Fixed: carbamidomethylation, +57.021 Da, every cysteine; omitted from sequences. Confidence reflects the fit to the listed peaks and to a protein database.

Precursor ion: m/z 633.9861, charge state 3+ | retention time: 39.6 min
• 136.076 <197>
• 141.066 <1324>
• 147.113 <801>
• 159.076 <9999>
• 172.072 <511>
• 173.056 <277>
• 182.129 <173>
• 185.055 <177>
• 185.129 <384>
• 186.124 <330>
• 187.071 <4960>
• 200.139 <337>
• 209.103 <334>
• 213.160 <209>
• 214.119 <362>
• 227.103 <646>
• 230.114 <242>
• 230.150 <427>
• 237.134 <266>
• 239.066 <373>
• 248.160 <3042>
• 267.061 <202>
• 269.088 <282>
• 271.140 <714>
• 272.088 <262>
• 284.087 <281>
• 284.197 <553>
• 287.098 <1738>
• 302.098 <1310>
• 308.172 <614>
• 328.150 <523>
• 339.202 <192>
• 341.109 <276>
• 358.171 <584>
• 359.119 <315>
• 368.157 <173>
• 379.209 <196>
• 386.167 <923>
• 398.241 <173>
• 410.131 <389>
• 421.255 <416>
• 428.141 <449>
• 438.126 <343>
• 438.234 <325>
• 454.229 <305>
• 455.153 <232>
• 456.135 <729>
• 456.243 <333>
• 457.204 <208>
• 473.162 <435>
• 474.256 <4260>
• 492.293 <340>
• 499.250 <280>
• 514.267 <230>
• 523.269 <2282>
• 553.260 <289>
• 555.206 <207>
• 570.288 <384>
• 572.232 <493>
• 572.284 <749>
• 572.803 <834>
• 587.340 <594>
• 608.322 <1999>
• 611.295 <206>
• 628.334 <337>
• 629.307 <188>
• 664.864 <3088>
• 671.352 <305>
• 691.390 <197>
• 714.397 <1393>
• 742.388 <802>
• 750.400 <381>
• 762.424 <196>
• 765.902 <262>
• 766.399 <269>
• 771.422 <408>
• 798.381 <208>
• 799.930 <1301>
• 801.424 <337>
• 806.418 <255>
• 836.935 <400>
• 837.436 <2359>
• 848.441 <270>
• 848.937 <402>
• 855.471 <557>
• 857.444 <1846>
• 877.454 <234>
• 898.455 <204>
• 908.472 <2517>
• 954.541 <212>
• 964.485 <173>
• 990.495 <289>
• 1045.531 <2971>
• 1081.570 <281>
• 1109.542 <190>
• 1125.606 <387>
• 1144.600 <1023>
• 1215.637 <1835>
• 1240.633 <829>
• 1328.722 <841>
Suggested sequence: DADGNVIAVHASYLPETK 99%
Chemical formula: C83H130N22O29; Precursor error: -0.5 ppm; Bonds covered: 15 of 17; Protein: Glutamine--tRNA ligase (glnS, Q0K808); Stretches of unproven order: D1-A2, P15-E16
Peak identities: {"147.113": "y(1)+", "248.160": "y(2)+", "474.256": "y(4)+", "587.340": "y(5)+", "750.400": "y(6)+", "837.436": "y(7)+", "908.472": "y(8)+", "1045.531": "y(9)+", "523.269": "y(9)++", "1144.600": "y(10)+", "572.803": "y(10)++", "1215.637": "y(11)+", "608.322": "y(11)++", "1328.722": "y(12)+", "664.864": "y(12)++", "714.397": "y(13)++", "771.422": "y(14)++", "799.930": "y(15)++", "857.444": "y(16)++", "187.071": "b(2)+", "302.098": "b(3)+", "359.119": "b(4)+", "473.162": "b(5)+", "572.232": "b(6)+", "230.150": "y(2)-H2O+", "456.243": "y(4)-H2O+", "514.267": "y(9)-H2O++", "848.441": "y(16)-H2O++", "848.937": "y(16)-NH3++", "284.087": "b(3)-H2O+", "341.109": "b(4)-H2O+", "455.153": "b(5)-H2O+", "456.135": "b(5)-NH3+", "555.206": "b(6)-NH3+", "159.076": "a(2)+", "172.072": "int(GN)", "173.056": "int(DG)", "185.129": "int(IA)", "186.124": "int(NV-CO)", "209.103": "int(HA)", "213.160": "int(VI)", "214.119": "int(NV)", "227.103": "int(PE)", "237.134": "int(VH)", "271.140": "int(GNV)", "284.197": "int(VIA)", "287.098": "int(DGN)", "308.172": "int(AVH)", "328.150": "int(PET)", "379.209": "int(AVHA)", "386.167": "int(DGNV)", "398.241": "int(NVIA)", "421.255": "int(IAVH)", "136.076": "imm. Y"}

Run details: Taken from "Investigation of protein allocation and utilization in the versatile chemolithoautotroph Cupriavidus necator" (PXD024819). Source species: Cupriavidus necator H16. Conditions of this sample: strain: H16 (DSM 428); genome: GCA_000009285.2; material: whole cells; setting: chemostat steady state; medium: minimal medium, ammonium limitation (fructose carbon source); dilution rate: 0.20 per hour. Protein cleavage by trypsin. The peptide ions were fragmented by HCD; the mass spectrometer was Q Exactive HF.